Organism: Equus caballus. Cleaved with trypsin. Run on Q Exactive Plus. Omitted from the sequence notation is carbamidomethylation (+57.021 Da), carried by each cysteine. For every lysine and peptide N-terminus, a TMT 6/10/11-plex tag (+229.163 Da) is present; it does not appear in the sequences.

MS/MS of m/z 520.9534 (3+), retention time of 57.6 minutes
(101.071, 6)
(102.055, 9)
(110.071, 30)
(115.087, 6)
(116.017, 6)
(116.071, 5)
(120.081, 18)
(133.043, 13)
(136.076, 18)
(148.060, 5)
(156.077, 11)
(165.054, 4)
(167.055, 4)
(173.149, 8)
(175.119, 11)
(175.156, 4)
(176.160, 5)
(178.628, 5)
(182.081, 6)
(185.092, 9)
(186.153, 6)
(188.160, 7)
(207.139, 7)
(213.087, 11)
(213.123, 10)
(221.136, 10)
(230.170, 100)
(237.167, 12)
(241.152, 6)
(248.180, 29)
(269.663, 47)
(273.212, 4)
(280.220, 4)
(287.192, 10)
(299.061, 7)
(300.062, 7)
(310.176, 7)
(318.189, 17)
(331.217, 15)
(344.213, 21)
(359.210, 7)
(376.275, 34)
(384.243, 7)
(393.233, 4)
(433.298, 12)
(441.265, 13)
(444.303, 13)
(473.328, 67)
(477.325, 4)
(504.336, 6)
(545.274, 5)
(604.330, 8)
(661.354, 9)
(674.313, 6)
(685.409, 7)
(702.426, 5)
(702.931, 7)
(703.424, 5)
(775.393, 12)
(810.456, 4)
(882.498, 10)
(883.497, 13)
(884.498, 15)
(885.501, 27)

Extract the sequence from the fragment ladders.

Neutral precursor mass: 1559.838 Da, from m/z 520.9534 at charge 3+.

y series read C-terminus first; origin at water plus a proton (19.018):
y1 376.275: +357.257 = K(+229.16)
y2 473.328: +97.053 = P
y4 685.409: +212.081 = maybe D + P; order not shown
Spacing between the final y ion and MH+: 875.44 = unidentified residues

Reading the b ions from the N-terminus, with a proton (1.007) as the start:
b1 331.217: +330.210 = T with the terminal +229.16
b2 444.303: +113.086 = L/I
b3 604.330: +160.027 = C(+57.02)
b4 661.354: +57.024 = G
b5 775.393: +114.039 = N

Across the two ladders, b 775.393 to the complement of y 685.409: 101.05 = T

The steps fix TLCGNT<gap 212.081>PK, where a mass stands for residues that they leave open. L is written for L/I.

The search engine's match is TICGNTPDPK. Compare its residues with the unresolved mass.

212.081: PD, 212.080 by calculation
Calculated mass 1559.838 Da; observed 1559.838 Da.

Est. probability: 0.99
Fragment ions: Imm-C(cam) 133.043; whole tag 230.170; y2²⁺ 237.167; b1 331.217; y1 376.275; b2 444.303; y2 473.328; b3 604.330; b4 661.354; y4 685.409; b5 775.393